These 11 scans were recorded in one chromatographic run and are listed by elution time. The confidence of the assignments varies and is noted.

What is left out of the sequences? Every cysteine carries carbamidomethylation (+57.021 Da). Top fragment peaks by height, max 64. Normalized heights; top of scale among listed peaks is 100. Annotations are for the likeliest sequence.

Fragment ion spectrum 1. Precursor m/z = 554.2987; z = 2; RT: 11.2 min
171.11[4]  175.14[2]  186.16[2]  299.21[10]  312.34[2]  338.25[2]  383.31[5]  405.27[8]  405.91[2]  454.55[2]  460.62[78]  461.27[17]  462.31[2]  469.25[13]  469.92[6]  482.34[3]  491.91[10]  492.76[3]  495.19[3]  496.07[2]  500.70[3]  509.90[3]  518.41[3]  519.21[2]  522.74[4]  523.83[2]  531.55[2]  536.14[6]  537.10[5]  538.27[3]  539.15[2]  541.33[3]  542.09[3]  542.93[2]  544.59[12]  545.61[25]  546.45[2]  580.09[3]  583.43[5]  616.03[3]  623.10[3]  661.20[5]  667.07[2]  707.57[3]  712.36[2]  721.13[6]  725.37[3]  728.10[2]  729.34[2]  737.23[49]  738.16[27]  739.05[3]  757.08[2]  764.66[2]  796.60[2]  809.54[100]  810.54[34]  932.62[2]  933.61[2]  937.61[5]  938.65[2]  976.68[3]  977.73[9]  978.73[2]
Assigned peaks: 312.34 y(2); 383.31 y(3); 482.34 y(4); 583.43 y(5); 712.36 y(6); 809.54 y(7); 405.27 y(7)²⁺; 937.61 y(8); 469.25 y(8)²⁺; 171.11 b(2); 299.21 b(3); 725.37 b(7); 796.60 b(8); 933.61 b(9); 460.62 y(8)-H2O²⁺; 545.61 parent-H2O²⁺; 810.54 y(7) 13C; 938.65 y(8) 13C
Candidate: AVQPETVAHR, probability 0.99
PTMs: none
Observed mass: 1106.583 Da

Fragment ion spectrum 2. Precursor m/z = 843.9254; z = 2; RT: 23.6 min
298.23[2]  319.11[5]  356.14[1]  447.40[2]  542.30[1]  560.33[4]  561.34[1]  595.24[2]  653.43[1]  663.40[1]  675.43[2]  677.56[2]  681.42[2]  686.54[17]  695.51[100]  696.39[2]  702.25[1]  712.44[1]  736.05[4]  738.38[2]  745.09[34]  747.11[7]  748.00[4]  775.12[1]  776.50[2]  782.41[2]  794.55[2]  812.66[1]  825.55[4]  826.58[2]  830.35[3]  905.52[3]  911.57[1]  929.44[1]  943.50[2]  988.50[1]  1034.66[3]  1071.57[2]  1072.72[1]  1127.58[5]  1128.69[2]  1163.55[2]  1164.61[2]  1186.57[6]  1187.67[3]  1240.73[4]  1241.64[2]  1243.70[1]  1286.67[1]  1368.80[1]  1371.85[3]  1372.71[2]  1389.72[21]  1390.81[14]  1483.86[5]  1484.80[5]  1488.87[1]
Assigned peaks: 319.11 y(3); 560.33 y(5); 905.52 y(8); 1034.66 y(9); 1163.55 y(10); 1389.72 y(12); 695.51 y(12)²⁺; 745.09 y(13)²⁺; 1127.58 b(10); 1240.73 b(11); 1483.86 b(13); 1371.85 y(12)-H2O; 686.54 y(12)-H2O²⁺; 736.05 y(13)-H2O²⁺; 561.34 y(5) 13C; 1128.69 b(10) 13C; 1164.61 y(10) 13C; 1241.64 b(11) 13C; 1390.81 y(12) 13C; 1484.80 b(13) 13C
Candidate: VVVPEEEETDIKN[Deamidated]GK, probability 0.98
PTMs: deamidation on N13
Observed mass: 1685.836 Da

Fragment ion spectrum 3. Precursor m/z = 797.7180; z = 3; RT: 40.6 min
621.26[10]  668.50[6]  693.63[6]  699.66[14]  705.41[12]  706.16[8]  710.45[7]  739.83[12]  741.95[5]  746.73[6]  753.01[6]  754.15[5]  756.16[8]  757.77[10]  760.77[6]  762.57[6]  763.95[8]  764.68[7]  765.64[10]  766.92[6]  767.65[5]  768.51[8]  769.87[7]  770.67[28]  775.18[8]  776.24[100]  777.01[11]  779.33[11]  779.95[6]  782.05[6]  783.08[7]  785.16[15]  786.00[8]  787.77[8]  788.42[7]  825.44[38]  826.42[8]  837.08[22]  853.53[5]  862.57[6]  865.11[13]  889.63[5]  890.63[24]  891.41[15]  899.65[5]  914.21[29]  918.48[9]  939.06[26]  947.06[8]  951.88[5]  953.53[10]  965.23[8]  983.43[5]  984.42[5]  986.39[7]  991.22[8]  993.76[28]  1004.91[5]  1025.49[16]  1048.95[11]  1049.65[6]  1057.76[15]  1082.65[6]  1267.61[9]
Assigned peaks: 621.26 y(5); 768.51 y(6); 825.44 y(7); 953.53 y(8); 1082.65 y(9); 1267.61 y(11); 865.11 y(14)²⁺; 965.23 y(16)²⁺; 993.76 y(17)²⁺; 1057.76 y(18)²⁺; 914.21 b(16)²⁺; 826.42 y(7) 13C
Candidate: M[Oxidation]EQGTVKWFNAEKGFGFIER via the M+1 peak, probability 0.90; or M[Oxidation]EQ[Deamidated]GTVKWFNAEKGFGFIER, probability 0.05
The 1 Da shift has two readings: isotope or deamidation.
PTMs: oxidation on M1
Observed mass: 2390.132 Da (M+1 peak)

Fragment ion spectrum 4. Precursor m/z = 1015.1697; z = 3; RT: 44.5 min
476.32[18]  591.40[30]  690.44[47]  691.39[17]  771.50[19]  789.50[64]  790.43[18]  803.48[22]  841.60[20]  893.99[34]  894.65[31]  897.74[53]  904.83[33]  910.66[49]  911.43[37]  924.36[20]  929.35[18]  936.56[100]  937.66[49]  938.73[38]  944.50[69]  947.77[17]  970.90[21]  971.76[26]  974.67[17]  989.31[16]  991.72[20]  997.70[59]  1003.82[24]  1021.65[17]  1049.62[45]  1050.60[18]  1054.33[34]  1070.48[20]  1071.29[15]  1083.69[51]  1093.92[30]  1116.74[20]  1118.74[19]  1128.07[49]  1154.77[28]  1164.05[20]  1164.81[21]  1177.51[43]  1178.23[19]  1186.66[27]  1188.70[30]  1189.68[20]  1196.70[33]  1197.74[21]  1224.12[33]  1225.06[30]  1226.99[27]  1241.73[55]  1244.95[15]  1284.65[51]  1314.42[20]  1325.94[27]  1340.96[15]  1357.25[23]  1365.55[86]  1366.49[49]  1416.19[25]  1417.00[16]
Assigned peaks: 476.32 y(4); 591.40 y(5); 690.44 y(6); 789.50 y(7); 936.56 y(8); 1049.62 y(9); 1196.70 y(10); 1365.55 y(23)²⁺; 1416.19 y(24)²⁺; 944.50 y(24)³⁺; 1116.74 b(10); 1128.07 b(19)²⁺; 1177.51 b(20)²⁺; 1284.65 b(22)²⁺; 771.50 y(7)-H2O; 691.39 y(6) 13C; 790.43 y(7) 13C; 937.66 y(8) 13C; 1050.60 y(9) 13C; 1197.74 y(10) 13C
Candidate: VLTPGKEYEVKN[Deamidated]ETEEFLFVVDNTNK, probability 0.90
PTMs: deamidation on N12
Observed mass: 3042.487 Da

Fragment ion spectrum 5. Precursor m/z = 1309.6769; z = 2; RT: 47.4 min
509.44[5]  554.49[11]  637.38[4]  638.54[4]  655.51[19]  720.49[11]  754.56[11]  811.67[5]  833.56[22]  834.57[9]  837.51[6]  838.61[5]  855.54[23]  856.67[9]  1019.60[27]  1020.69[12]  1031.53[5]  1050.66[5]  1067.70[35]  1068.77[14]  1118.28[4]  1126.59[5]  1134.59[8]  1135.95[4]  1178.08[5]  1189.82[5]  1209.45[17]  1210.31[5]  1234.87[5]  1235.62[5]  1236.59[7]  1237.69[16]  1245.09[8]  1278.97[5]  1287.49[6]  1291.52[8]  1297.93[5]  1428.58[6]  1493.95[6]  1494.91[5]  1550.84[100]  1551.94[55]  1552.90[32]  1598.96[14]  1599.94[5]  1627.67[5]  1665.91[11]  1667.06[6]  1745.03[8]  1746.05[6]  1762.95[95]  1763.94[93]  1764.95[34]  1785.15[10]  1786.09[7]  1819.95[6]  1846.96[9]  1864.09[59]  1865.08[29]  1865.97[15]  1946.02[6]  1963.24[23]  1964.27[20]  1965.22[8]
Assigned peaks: 720.49 y(6); 833.56 y(7); 1019.60 y(9); 1134.59 y(10); 1493.95 y(13); 1550.84 y(14); 1665.91 y(15); 1762.95 y(16); 1864.09 y(17); 1209.45 y(22)²⁺; 655.51 b(6); 754.56 b(7); 855.54 b(8); 1067.70 b(10); 1598.96 b(15); 1785.15 b(17); 1745.03 y(16)-H2O; 1846.96 y(17)-NH3; 1946.02 y(18)-NH3; 637.38 b(6)-H2O; 638.54 b(6)-NH3; 837.51 b(8)-H2O; 1050.66 b(10)-NH3; 834.57 y(7) 13C; 856.67 b(8) 13C; 1020.69 y(9) 13C; 1068.77 b(10) 13C; 1494.91 y(13) 13C; 1551.94 y(14) 13C; 1599.94 b(15) 13C; 1667.06 y(15) 13C; 1746.05 y(16)-H2O 13C; 1763.94 y(16) 13C; 1786.09 b(17) 13C; 1865.08 y(17) 13C
Candidate: TVKVNIVTPDGPVYDADIEMVSVR via the M+1 peak, probability 0.99
PTMs: none
Observed mass: 2617.339 Da (M+1 peak)

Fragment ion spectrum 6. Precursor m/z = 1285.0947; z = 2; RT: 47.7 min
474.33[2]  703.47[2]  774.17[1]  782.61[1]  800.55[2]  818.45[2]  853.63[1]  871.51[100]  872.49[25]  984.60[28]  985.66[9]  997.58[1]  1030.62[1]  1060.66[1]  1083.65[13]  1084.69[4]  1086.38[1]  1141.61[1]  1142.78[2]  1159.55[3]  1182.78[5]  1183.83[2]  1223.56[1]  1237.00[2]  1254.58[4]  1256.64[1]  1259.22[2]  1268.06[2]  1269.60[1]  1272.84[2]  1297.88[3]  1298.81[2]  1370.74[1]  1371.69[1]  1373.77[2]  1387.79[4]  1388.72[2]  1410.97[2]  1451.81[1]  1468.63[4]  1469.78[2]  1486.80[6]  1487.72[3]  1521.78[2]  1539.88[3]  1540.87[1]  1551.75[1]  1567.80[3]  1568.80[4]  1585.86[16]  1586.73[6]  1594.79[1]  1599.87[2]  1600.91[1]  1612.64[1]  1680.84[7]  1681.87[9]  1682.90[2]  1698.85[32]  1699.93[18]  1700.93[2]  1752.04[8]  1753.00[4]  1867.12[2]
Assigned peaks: 474.33 y(4); 871.51 y(8); 984.60 y(9); 1083.65 y(10); 1182.78 y(11); 1297.88 y(12); 1410.97 y(13); 1539.88 y(14); 1752.04 y(16); 1159.55 b(10); 1387.79 b(12); 1486.80 b(13); 1585.86 b(14); 1698.85 b(15); 1254.58 b(11)-H2O; 1468.63 b(13)-H2O; 1567.80 b(14)-H2O; 1568.80 b(14)-NH3; 1680.84 b(15)-H2O; 1681.87 b(15)-NH3; 872.49 y(8) 13C; 985.66 y(9) 13C; 1084.69 y(10) 13C; 1183.83 y(11) 13C; 1298.81 y(12) 13C; 1388.72 b(12) 13C; 1487.72 b(13) 13C; 1540.87 y(14) 13C; 1586.73 b(14) 13C; 1682.90 b(15)-NH3 13C; 1699.93 b(15) 13C; 1753.00 y(16) 13C
Candidate: IVDTNCDPDEIDVVIPANDDAIR, probability 0.99
PTMs: only the fixed ones
Observed mass: 2568.175 Da

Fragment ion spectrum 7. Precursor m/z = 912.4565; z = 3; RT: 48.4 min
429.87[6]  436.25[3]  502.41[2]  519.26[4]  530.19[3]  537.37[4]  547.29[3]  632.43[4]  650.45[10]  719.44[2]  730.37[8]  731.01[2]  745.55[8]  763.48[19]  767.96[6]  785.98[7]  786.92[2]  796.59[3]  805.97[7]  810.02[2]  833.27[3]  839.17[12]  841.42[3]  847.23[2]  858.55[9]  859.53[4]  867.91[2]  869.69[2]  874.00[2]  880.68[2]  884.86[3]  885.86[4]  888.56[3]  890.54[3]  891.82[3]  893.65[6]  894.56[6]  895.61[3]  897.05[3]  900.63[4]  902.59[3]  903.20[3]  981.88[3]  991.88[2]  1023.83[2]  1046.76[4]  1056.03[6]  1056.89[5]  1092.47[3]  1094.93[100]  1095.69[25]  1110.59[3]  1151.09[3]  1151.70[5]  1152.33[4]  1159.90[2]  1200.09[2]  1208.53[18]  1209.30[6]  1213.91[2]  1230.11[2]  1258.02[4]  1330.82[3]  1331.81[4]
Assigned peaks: 858.55 y(7); 1046.76 y(17)²⁺; 1094.93 y(18)²⁺; 1151.70 y(19)²⁺; 1208.53 y(20)²⁺; 839.17 y(21)³⁺; 547.29 b(5); 859.53 y(7) 13C
Candidate: GYVNLPELTEKQ[Deamidated]FLEDPFRPGER, probability 0.45; or GYVNLPELTEKQFLEDPFRPGER via the M+1 peak, probability 0.30; or GYVN[Deamidated]LPELTEKQFLEDPFRPGER, probability 0.20
The 1 Da shift has two readings: isotope or deamidation.
Observed mass: 2734.348 Da

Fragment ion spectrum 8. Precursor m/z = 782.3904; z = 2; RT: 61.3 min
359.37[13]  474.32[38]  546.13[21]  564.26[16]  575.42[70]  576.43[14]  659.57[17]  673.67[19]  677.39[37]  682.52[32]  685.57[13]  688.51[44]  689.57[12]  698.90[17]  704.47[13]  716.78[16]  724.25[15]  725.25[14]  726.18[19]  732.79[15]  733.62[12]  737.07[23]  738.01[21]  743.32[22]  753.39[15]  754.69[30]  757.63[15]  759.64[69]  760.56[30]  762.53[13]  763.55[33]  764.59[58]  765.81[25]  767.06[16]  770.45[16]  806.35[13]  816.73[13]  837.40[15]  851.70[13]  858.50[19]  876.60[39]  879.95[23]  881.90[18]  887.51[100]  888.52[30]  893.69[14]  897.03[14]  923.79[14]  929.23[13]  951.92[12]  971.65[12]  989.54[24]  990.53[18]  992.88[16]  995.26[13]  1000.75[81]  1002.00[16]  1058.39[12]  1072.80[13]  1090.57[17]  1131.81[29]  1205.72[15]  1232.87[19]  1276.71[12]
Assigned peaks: 359.37 y(3); 474.32 y(4); 575.42 y(5); 688.51 y(6); 759.64 y(7); 887.51 y(8); 1000.75 y(9); 1131.81 y(10); 1232.87 y(11); 682.52 y(12)²⁺; 564.26 b(5); 677.39 b(6); 876.60 b(8); 989.54 b(9); 1090.57 b(10); 1205.72 b(11); 1276.71 b(12); 858.50 b(8)-H2O; 971.65 b(9)-H2O; 576.43 y(5) 13C; 689.57 y(6) 13C; 760.56 y(7) 13C; 888.52 y(8) 13C; 990.53 b(9) 13C
Candidate: AQ[Deamidated]MTMIQAITDALR, probability 0.95
PTMs: deamidation on Q2
Observed mass: 1562.766 Da

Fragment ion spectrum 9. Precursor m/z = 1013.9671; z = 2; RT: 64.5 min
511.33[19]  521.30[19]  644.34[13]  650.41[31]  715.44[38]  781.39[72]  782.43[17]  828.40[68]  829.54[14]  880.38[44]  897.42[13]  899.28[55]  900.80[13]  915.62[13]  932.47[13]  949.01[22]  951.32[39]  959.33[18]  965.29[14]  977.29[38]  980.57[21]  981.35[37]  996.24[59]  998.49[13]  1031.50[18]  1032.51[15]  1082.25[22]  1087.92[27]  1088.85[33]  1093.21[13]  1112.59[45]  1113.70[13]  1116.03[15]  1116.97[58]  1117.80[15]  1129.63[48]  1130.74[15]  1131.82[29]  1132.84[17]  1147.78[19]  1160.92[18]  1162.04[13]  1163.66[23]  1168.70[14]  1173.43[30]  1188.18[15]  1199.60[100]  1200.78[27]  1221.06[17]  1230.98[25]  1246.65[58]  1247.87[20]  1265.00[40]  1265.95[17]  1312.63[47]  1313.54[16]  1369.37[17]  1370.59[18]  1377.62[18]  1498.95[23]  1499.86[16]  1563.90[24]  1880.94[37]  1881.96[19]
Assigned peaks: 521.30 y(5); 650.41 y(6); 781.39 y(7); 880.38 y(8); 1112.59 y(10); 1199.60 y(11); 1312.63 y(12); 644.34 b(6); 715.44 b(7); 828.40 b(8); 915.62 b(9); 1246.65 b(12); 1377.62 b(13); 1880.94 b(18); 511.33 b(5)-H2O; 897.42 b(9)-H2O; 998.49 b(10)-H2O; 1129.63 b(11)-H2O; 782.43 y(7) 13C; 829.54 b(8) 13C; 1113.70 y(10) 13C; 1130.74 b(11)-H2O 13C; 1200.78 y(11) 13C; 1313.54 y(12) 13C; 1881.96 b(18) 13C
Candidate: [Delta:H(2)C(2)]-NSSTIDALSTMVMEGSMVK, probability 0.90
PTMs: an acetaldehyde adduct on the N-terminus
Observed mass: 2025.920 Da

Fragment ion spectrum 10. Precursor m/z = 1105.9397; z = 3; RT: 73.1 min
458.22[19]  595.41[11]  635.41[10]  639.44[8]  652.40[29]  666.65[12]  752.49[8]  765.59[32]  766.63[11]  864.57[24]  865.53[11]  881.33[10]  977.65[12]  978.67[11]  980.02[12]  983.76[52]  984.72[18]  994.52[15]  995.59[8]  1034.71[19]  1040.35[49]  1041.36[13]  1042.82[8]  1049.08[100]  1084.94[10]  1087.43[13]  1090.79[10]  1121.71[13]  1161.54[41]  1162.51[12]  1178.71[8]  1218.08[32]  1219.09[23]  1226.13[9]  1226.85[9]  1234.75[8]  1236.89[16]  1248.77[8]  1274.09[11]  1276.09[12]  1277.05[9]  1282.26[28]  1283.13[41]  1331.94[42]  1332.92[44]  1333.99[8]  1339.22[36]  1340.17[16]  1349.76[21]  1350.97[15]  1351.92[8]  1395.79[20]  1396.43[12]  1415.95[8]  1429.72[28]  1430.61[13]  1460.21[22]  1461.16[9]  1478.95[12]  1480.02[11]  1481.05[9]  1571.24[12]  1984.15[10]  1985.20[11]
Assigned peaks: 458.22 y(4); 595.41 y(5); 652.40 y(6); 765.59 y(7); 864.57 y(8); 977.65 y(9); 1034.71 y(10); 1121.71 y(11); 1234.75 y(12); 1331.94 y(13); 666.65 y(13)²⁺; 1478.95 y(14); 983.76 y(18)²⁺; 1040.35 y(19)²⁺; 1161.54 y(21)²⁺; 1218.08 y(22)²⁺; 1282.26 y(23)²⁺; 1339.22 y(24)²⁺; 1395.79 y(25)²⁺; 1460.21 y(26)²⁺; 1049.08 y(28)³⁺; 639.44 b(6); 752.49 b(7); 881.33 b(8); 994.52 b(9); 1236.89 b(11); 1349.76 b(12); 1984.15 b(17); 1226.13 b(22)²⁺; 1276.09 b(23)²⁺; 1571.24 b(29)²⁺; 635.41 y(6)-NH3; 1090.79 b(10)-NH3; 1429.72 b(26)²⁺ or b(13)-NH3; 766.63 y(7) 13C; 865.53 y(8) 13C; 995.59 b(9) 13C; 1480.02 y(14) 13C; 1985.20 b(17) 13C
Candidate: GNPQELIELLELPKYVFPLSGLVIGHPADR via the M+1 peak, probability 0.98
PTMs: none
Observed mass: 3314.797 Da (M+1 peak)

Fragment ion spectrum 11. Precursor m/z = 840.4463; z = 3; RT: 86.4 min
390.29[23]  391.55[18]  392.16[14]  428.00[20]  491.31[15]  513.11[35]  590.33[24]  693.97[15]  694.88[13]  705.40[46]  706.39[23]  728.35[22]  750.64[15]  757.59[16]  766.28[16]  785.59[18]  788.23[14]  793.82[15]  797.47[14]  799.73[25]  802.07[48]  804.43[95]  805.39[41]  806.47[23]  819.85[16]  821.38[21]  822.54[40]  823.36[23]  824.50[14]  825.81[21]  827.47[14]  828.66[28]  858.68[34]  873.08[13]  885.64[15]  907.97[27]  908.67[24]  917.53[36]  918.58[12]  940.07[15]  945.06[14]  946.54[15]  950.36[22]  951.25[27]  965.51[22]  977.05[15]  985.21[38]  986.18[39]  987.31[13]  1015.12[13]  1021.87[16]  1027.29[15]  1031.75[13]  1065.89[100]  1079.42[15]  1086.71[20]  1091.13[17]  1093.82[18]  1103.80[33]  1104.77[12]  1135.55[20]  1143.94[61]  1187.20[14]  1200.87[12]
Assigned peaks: 390.29 y(4); 491.31 y(5); 590.33 y(6); 705.40 y(7); 804.43 y(8); 917.53 y(9); 1103.80 y(11); 802.07 b(15)²⁺; 858.68 b(16)²⁺; 907.97 b(17)²⁺; 965.51 b(18)²⁺; 1015.12 b(19)²⁺; 1065.89 b(20)²⁺; 1143.94 b(22)²⁺; 706.39 y(7) 13C; 805.39 y(8) 13C; 918.58 y(9) 13C; 1104.77 y(11) 13C
Candidate: EVGQEVKVEIFSAGEIVDVTGVSK, probability 0.90
PTMs: none
Observed mass: 2518.317 Da

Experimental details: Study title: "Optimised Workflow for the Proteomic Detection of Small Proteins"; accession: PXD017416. organism=Bacillus subtilis subsp. subtilis str. 168. Experimental condition: strain: 168 trp+; material: cells (intracellular proteins); extract: Arg-C digest; method: LTQ Orbitrap Elite, CID. The fragments were produced by CID. Expect fragment mass errors of up to 0.5 m/z.